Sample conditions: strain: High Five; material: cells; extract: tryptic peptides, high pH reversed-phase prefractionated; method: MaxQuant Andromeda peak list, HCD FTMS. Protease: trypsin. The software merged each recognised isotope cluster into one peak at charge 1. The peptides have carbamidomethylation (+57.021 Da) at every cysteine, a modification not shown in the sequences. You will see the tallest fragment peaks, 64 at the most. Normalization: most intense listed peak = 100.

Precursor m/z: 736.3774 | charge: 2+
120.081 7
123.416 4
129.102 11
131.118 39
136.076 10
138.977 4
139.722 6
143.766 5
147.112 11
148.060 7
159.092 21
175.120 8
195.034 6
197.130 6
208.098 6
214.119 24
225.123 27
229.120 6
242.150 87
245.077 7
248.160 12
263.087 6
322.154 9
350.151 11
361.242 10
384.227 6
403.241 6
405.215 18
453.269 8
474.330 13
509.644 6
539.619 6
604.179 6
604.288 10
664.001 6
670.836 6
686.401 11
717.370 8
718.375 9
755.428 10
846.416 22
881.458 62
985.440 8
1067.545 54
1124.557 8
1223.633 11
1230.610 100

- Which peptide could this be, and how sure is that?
  LQYWYEDLLTK 99%

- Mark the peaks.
  m/z 129.102: y(1)-H2O
m/z 136.076: imm(Y)
m/z 147.112: y(1)
m/z 159.092: imm(W)
m/z 225.123: b(2)-NH3
m/z 229.120: int(DL)
m/z 242.150: b(2)
m/z 245.077: int(ED)
m/z 248.160: y(2)
m/z 322.154: int(YW-CO)
m/z 350.151: int(YW)
m/z 361.242: y(3)
m/z 405.215: b(3)
m/z 474.330: y(4)
m/z 670.836: y(10)-H2O(2+)
m/z 881.458: y(7)
m/z 1067.545: y(8)
m/z 1230.610: y(9)

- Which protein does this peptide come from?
  Acyl-coenzyme A oxidase (LOC113496444, A0A7E5VT76, Trichoplusia ni), residues 595 to 605.

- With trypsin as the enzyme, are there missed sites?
  Missed sites: 0.

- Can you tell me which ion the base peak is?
  The peak at m/z 1230.610 comes from y(9), that is, the last 9 residues (YWYEDLLTK), charge 1+.